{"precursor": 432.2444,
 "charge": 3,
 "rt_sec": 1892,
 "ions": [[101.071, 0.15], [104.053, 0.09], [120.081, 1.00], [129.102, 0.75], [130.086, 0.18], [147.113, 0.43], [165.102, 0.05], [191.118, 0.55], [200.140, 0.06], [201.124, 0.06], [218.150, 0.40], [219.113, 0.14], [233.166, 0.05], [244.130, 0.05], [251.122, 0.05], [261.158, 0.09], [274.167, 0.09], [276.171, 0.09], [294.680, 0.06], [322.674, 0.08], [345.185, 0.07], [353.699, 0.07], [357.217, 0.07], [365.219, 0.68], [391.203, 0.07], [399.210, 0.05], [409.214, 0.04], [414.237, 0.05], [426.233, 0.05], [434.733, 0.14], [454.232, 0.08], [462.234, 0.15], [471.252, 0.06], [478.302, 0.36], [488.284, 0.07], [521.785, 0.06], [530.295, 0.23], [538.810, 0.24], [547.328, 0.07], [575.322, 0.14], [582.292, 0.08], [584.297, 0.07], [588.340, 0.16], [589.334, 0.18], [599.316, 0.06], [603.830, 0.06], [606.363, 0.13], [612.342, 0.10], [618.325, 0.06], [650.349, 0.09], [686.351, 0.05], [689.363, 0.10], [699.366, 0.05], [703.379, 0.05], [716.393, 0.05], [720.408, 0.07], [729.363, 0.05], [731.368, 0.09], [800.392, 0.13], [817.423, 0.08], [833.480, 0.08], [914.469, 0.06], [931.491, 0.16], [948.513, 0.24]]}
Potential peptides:
- AFKDLNQLFAK (0.99)
Molecular formula: C61H95N15O16; Calculated mass: 1293.7081 Da; Matched intensity: 80%; From protein: Glyoxalase/bleomycin resistance protein/dioxygenase (Celly_2196, F0RF42); Location: 132-142; Taxon: Cellulophaga lytica; Order not shown by the fragments: none
Peaks accounted for: 147.113 = y1; 218.150 = y2; 365.219 = y3; 478.302 = y4; 606.363 = y5; 720.408 = y6; 833.480 = y7; 948.513 = y8; 538.810 = y9++; 612.342 = y10++; 219.113 = b2; 462.234 = b4; 575.322 = b5; 689.363 = b6; 345.185 = b6++; 817.423 = b7; 409.214 = b7++; 129.102 = y1-H2O; 130.086 = y1-NH3; 200.140 = y2-H2O; 201.124 = y2-NH3; 589.334 = y5-NH3; 703.379 = y6-NH3; 931.491 = y8-NH3; 530.295 = y9-NH3++; 603.830 = y10-NH3++; 165.102 = b3-H2O++; 800.392 = b7-NH3; 191.118 = a2; 547.328 = a5; 233.166 = LF-CO internal; 244.130 = KD internal; 261.158 = LF internal; 276.171 = FK internal; 357.217 = KDL internal; 101.071 = immonium Q; 120.081 = immonium F

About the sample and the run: Species in the dataset: Cellulophaga lytica and Pseudosulfitobacter pseudonitzschiae. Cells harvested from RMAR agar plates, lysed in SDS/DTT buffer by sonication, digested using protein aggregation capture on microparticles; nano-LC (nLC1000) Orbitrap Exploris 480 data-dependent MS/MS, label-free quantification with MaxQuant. Conditions of this sample: material: cells from agar colonies; medium: RMAR agar (1.2% agar). The proteins had been digested by trypsin. MS/MS on Orbitrap Exploris 480, fragmentation by HCD.